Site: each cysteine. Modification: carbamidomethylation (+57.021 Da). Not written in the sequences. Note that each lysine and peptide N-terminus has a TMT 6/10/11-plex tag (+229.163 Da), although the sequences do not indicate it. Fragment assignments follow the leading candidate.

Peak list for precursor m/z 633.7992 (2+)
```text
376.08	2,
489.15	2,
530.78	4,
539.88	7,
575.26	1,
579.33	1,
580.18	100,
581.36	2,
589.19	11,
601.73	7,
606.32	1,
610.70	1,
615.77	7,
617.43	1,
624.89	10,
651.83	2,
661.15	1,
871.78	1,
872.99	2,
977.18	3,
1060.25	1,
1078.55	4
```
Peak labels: none made
Candidate peptides: no peptide assigned

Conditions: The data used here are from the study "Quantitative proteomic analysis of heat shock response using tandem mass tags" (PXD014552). The sample was obtained from Saccharomyces cerevisiae. Experimental condition: run type: fraction series; method: TMT 2-plex, multinotch SPS-MS3, Orbitrap Fusion; fraction: fraction 8. Fragments were measured at unit resolution, so match them within 0.5 m/z.